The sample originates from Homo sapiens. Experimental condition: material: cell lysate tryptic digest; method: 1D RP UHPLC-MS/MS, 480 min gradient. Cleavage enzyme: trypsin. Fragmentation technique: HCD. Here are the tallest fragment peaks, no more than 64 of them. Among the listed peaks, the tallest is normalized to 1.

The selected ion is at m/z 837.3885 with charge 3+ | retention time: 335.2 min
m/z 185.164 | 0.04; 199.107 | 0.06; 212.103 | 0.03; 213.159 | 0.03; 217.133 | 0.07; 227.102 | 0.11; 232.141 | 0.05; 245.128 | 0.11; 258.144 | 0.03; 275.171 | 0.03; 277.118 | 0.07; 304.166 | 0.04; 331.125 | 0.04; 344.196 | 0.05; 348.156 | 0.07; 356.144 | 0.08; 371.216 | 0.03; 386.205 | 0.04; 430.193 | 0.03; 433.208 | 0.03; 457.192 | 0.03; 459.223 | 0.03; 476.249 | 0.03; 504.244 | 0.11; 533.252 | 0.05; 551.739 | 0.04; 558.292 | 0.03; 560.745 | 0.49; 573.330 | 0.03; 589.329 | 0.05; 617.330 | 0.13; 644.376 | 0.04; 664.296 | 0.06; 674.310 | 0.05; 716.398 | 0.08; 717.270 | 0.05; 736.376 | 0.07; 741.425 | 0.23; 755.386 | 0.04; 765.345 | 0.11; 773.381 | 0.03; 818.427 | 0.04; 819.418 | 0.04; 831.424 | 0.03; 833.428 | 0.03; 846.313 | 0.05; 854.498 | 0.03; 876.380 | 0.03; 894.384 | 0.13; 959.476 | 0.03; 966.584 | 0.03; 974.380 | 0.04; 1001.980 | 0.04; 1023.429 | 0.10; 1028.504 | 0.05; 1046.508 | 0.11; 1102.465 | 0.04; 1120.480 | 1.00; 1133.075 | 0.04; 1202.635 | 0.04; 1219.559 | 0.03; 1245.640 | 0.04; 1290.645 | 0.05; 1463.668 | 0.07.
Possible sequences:
#1 GVFEAIVDQSPFVPEETMEEQK via the M+1 peak	0.90
Modifications: none | Calculated monoisotopic mass: 2508.1730 Da | Intensity explained: 76% | Bonds covered: 16 of 21 | Species: Homo sapiens | Observed mass: 2509.144 Da (M+1 peak)
Annotation: y9 at 1120.480, y9++ at 560.745, y7 at 894.384, b6 at 617.330, b5 at 504.244, y6 at 765.345, internal PF at 245.128, internal PE at 227.102, b10 at 1046.508, y8 at 1023.429, b7 at 716.398, internal PEE at 356.144, internal PF-CO at 217.133, internal FE at 277.118, y12 at 1463.668, internal FEA at 348.156, internal PE-CO at 199.107, y5 at 664.296, b10-H2O at 1028.504, internal PFV at 344.196, y4 at 533.252, b12 at 1290.645, b3 at 304.166, y9-H2O++ at 551.739, y9-H2O at 1102.465, internal IV-CO at 185.164, internal DQS at 331.125, y3-H2O at 386.205, b4 at 433.208, internal PEET at 457.192, y10 at 1219.559, y2-NH3 at 258.144, y7-H2O at 876.380, internal VDQS at 430.193, y2 at 275.171, b9 at 959.476, b8 at 831.424, a5 at 476.249, internal IV at 213.159